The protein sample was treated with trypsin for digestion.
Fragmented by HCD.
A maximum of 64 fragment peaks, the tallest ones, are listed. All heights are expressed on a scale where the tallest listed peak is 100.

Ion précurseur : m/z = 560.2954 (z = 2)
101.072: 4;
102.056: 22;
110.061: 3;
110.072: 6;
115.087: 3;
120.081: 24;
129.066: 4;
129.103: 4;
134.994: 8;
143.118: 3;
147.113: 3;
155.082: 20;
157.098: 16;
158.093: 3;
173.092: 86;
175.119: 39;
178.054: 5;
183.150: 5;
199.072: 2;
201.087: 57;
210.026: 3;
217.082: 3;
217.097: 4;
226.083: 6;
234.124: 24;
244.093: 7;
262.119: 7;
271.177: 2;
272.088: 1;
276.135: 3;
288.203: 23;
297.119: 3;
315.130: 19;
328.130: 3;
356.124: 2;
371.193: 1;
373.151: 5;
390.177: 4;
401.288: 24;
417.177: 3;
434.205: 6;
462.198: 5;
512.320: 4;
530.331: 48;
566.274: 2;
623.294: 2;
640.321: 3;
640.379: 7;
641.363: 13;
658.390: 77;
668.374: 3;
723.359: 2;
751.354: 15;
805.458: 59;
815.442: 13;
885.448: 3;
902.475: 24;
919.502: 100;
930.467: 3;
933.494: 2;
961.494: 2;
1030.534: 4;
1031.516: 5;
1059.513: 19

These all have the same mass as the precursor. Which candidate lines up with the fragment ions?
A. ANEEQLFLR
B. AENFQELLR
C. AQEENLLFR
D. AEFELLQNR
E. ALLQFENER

It's B: AENFQELLR. Matched b and y ions: 4 for A, 10 for B, 1 for C, 3 for D and 1 for E.

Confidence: 0.99
Peak assignments: 175.119 [y1 +R], 288.203 [y2 +L], 401.288 [y3 +L], 530.331 [y4 +E], 658.390 [y5 +Q], 805.458 [y6 +F], 919.502 [y7 +N], 201.087 [b2 +AE], 315.130 [b3 +N], 462.198 [b4 +F], 158.093 [y1-NH3], 271.177 [y2-NH3], 512.320 [y4-H2O], 640.379 [y5-H2O], 641.363 [y5-NH3], 902.475 [y7-NH3], 1030.534 [y8-H2O], 1031.516 [y8-NH3], 297.119 [b3-H2O], 173.092 [a2], 434.205 [a4], 226.083 [int(EN-H2O)], 234.124 [int(NF-CO)], 244.093 [int(EN)], 262.119 [int(NF)], 276.135 [int(FQ)], 371.193 [int(QEL)], 390.177 [int(NFQ)], 101.072 [Q immonium], 102.056 [E immonium], 120.081 [F immonium]